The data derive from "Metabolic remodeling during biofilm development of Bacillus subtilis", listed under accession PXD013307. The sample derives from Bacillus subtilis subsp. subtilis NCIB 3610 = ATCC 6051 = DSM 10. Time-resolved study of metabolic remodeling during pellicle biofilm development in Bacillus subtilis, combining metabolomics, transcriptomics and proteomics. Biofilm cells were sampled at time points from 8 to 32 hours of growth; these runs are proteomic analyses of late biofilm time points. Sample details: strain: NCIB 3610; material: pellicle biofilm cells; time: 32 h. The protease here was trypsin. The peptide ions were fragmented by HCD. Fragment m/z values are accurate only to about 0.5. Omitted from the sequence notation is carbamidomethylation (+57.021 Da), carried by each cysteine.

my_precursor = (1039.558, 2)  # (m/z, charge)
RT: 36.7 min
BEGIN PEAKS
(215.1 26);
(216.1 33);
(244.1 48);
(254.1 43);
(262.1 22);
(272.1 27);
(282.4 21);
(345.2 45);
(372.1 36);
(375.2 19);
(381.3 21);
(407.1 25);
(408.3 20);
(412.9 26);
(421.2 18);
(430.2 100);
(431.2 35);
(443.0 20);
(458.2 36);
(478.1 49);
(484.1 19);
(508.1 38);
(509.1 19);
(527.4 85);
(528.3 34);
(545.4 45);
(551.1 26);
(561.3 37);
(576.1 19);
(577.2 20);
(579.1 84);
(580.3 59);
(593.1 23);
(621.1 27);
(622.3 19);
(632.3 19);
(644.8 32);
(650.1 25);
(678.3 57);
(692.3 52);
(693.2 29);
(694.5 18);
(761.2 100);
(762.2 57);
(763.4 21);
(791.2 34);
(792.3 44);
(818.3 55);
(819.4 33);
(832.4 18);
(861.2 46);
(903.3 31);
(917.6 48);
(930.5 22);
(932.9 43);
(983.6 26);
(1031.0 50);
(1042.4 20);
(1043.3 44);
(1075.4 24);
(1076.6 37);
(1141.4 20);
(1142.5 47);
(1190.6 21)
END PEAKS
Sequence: ITGWYAVPDKEGPHPAIVK [0.99]
PTMs: none
Molecular formula: C98H148N24O26
Calculated monoisotopic mass: 2077.0997 Da
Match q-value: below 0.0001
Organism: Bacillus subtilis
Residues whose order the peaks leave open: I1-T2, K10-E11, P13-H14, A16-K19
Marked peaks: 430.2 y4 | 527.4 y5 | 761.2 y7 | 818.3 y8 | 1075.4 y10 | 1190.6 y11 | 215.1 b2 | 272.1 b3 | 458.2 b4 | 621.1 b5 | 692.3 b6 | 791.2 b7 | 930.5 y9-NH3 | 254.1 b3-H2O | 244.1 a3 | 593.1 a5 | 431.2 y4 M+1 | 528.3 y5 M+1 | 693.2 b6 M+1 | 762.2 y7 M+1 | 819.4 y8 M+1